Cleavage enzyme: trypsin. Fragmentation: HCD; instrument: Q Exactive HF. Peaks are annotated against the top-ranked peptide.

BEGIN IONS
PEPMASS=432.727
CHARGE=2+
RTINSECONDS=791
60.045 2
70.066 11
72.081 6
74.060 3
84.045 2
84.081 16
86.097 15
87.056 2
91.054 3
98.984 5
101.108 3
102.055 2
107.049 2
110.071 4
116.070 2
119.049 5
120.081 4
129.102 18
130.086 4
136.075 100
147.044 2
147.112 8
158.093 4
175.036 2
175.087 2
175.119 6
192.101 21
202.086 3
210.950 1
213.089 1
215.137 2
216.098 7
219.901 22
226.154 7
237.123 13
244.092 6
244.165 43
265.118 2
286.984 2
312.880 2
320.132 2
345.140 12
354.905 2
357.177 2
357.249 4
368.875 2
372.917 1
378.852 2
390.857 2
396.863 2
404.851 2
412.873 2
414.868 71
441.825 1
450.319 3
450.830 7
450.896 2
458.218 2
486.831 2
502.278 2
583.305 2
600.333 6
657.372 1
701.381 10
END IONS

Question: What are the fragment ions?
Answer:
70.07,immonium P
74.06,immonium T
84.05,immonium E-H2O
84.08,immonium K-NH3
86.10,immonium L/I
87.06,immonium N
101.11,immonium K
102.06,immonium E
129.10,y1-H2O
130.09,y1-NH3
136.08,immonium Y
147.11,y1
216.10,int. TN
226.15,y2-H2O
237.12,a2
244.09,int. NE
244.17,y2
265.12,b2
345.14,int. TNE
357.18,int. NEL
357.25,y3
583.31,y5-NH3
600.33,y5
701.38,y6

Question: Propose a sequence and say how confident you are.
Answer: YTNELPK - confident